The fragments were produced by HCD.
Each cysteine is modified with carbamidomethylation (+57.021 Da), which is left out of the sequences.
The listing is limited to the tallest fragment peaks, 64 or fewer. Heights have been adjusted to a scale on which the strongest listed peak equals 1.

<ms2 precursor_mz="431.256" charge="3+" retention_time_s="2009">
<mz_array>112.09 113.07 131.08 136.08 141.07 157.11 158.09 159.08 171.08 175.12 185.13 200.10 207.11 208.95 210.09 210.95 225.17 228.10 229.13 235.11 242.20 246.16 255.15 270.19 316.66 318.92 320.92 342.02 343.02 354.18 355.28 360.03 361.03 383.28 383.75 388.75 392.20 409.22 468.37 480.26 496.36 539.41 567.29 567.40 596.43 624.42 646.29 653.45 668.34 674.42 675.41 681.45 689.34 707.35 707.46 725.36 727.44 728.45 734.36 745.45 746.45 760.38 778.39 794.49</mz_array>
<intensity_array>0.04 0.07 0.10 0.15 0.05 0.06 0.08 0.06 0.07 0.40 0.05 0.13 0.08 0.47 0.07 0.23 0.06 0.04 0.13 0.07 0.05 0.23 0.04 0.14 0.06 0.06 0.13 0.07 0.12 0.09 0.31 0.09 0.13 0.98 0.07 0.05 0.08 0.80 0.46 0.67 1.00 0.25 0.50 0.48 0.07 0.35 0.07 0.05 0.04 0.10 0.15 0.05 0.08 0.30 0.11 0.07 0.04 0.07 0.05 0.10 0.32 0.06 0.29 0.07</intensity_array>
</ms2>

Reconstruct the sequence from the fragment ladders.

The uncharged mass of the precursor at m/z 431.256 (3+) is 1290.746 Da.

Take water plus a proton (19.018) as the start and read the y series from the C-terminus:
y1 175.12: +156.10 = R
y2 246.16: +71.04 = A
y3 409.22: +163.06 = Y
y4 480.26: +71.04 = A
y5 567.29: +87.03 = S
y6 668.34: +101.05 = T
y7 725.36: +57.02 = G
Delta (MH+ - last y): 566.39 = residues left unassigned

Start at 1.007 (a proton) and follow the b series from the N-terminus:
b2 270.19: +269.18 = perhaps L/I + R (order unknown)
b3 383.28: +113.09 = L/I
b4 496.36: +113.08 = L/I
b5 567.40: +71.04 = A
b6 624.42: +57.02 = G

Reading, N- to C-terminus: {269.18}LLAGTSAYAR (unresolved stretches are given as masses). Any L could be I.

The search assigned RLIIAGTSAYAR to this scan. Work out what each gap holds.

The gap of 269.18 is RL, calculated 269.185.
Its calculated mass is 1290.741 Da, and the precursor gives 1290.746.

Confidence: 99%
Annotated peaks:
- 112.09: imm R-NH3
- 131.08: internal-GT-CO
- 136.08: imm Y
- 141.07: internal-GT-H2O
- 157.11: y1-H2O
- 158.09: y1-NH3
- 159.08: internal-GT
- 175.12: y1
- 185.13: internal-IA
- 207.11: internal-AY-CO
- 229.13: y2-NH3
- 235.11: internal-AY
- 242.20: a2
- 246.16: y2
- 270.19: b2
- 354.18: y7-H2O++
- 355.28: a3
- 383.28: b3
- 392.20: y3-NH3
- 409.22: y3
- 468.37: a4
- 480.26: y4
- 496.36: b4
- 539.41: a5
- 567.29: y5
- 567.40: b5
- 596.43: a6
- 624.42: b6
- 668.34: y6
- 707.35: y7-H2O
- 707.46: b7-H2O
- 725.36: y7
- 778.39: y8-H2O
- 794.49: b8-H2O